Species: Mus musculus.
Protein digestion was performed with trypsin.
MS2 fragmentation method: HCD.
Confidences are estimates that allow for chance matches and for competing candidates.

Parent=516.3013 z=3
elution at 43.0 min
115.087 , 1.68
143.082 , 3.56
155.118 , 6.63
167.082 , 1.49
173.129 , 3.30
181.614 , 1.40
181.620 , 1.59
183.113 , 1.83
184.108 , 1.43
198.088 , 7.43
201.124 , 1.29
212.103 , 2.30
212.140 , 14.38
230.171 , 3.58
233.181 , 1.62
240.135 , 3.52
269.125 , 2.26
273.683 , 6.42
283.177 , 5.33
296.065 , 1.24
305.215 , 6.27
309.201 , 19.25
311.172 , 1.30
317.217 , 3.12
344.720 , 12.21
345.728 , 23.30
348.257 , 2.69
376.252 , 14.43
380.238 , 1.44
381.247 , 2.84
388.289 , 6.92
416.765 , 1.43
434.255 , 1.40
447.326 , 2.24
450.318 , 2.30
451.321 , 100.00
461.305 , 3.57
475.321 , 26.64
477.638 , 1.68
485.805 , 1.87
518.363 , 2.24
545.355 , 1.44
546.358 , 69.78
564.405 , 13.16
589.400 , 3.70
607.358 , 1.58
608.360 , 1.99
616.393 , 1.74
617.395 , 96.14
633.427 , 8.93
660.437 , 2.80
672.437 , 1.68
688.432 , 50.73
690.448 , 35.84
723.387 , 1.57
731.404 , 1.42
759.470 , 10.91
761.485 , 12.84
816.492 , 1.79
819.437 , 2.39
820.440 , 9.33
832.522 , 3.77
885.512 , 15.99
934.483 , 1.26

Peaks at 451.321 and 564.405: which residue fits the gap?
gap=113.084; residue=leucine or isoleucine (L/I); residue mass=113.084

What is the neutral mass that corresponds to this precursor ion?
Neutral mass: 1545.882 Da; formula: (m/z − 1.00728) × 3.

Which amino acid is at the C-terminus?
K = lysine.

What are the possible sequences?
[TMTpro]-AVAAAAGS[Phospho]LK[TMTpro]
P(correct): 99%

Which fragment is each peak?
451.321 y1 +K[TMTpro]; 564.405 y2 +L; 731.404 y3 +S[Phospho]; 376.252 b1 +[TMTpro]-A; 475.321 b2 +V; 546.358 b3 +A; 617.395 b4 +A; 688.432 b5 +A; 759.470 b6 +A; 816.492 b7 +G; 633.427 y3-H3PO4; 317.217 y3-H3PO4^2; 690.448 y4-H3PO4; 345.728 y4-H3PO4^2; 761.485 y5-H3PO4; 381.247 y5-H3PO4^2; 832.522 y6-H3PO4; 416.765 y6-H3PO4^2; 885.512 b8-H3PO4; 348.257 a1; 447.326 a2; 518.363 a3; 589.400 a4; 660.437 a5; 115.087 internal-AA-CO; 143.082 internal-AA; 296.065 internal-AGS[Phospho]; 305.215 cleaved tag